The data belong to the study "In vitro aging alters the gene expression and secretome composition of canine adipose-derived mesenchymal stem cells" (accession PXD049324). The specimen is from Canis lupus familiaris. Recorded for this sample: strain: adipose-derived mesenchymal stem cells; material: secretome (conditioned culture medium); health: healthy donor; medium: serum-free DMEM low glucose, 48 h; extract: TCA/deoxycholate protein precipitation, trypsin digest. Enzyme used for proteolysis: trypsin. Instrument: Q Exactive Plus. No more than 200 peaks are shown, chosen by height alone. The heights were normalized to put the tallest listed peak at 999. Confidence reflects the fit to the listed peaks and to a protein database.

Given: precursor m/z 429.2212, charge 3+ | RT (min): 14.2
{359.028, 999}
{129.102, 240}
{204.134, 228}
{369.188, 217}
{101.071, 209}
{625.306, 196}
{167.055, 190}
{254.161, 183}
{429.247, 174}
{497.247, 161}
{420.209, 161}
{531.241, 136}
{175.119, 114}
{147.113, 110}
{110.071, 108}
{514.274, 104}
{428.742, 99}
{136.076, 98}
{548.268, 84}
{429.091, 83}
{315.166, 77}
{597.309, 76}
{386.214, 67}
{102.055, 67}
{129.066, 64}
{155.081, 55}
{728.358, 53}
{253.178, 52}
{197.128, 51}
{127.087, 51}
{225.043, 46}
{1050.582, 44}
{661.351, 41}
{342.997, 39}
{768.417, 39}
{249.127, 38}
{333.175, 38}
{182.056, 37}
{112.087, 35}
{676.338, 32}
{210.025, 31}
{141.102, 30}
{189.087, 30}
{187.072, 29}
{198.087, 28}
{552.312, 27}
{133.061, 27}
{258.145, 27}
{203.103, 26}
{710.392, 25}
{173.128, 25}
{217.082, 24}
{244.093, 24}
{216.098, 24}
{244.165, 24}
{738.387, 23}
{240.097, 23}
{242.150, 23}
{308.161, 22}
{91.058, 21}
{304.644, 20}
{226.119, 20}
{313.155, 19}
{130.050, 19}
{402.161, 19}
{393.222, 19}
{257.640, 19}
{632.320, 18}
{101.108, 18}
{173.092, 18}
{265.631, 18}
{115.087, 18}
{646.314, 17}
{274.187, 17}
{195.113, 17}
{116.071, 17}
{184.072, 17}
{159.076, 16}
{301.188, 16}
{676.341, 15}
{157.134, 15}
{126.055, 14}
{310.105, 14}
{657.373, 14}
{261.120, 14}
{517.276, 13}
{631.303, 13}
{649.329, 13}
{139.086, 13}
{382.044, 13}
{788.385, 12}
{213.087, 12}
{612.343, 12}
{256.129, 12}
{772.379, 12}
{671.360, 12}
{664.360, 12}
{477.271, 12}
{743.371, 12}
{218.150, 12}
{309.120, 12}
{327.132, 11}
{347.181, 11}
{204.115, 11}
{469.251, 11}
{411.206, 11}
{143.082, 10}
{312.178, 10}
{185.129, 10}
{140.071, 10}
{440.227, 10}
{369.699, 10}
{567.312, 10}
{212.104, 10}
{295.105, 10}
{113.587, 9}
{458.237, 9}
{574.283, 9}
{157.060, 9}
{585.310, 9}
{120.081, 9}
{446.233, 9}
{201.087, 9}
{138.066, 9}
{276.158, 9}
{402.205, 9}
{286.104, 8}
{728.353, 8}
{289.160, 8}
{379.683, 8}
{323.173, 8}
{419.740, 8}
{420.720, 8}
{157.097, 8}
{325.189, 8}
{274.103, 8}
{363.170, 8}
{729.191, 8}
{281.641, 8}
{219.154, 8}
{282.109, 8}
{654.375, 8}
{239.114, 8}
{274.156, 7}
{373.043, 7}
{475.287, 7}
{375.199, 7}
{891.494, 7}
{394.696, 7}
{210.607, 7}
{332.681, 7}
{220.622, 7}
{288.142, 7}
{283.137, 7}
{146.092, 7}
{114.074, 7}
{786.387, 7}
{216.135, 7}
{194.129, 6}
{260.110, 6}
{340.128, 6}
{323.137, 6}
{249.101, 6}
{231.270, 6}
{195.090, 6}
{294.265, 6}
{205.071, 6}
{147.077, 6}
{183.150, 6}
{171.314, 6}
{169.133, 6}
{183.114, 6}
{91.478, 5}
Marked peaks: y1-H2O 129.102; y2 204.134; b3 369.188; imm. Q 101.071; b5 625.306; b2 254.161; b4 497.247; y4 420.209; y5-NH3 531.241; y1 147.113; y5 548.268; y3-H2O 315.166; a5 597.309; imm. E 102.055; y6 661.351; b4 2+ 249.127; y3 333.175; imm. R-NH3 112.087; a6 710.392; b6 738.387; b5-NH3 2+ 304.644; b5 2+ 313.155; QSEG internal 402.161; imm. K 101.108; y5-H2O 2+ 265.631; y7-NH3 772.379; a4 469.251; b6 2+ 369.699; SEG internal 274.103; y4 2+ 210.607
Plausible peptides:
1. RPDQQLQSEGK (confidence 99%)
Modifications: none | Calculated mass: 1284.6422 Da | Mass error: -0.4 ppm | Intensity explained: 38% | Cleavages seen: 9 of 10 | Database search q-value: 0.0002 | Protein's organism: Canis lupus | Neutral mass: 1284.642 Da
Another precursor seems to contribute: DPEAAEAR (2+, m/z 429.70): y1 175.119; b2 213.087; y3 375.199; y4 446.233; y5 517.276; y6 646.314; y7 743.371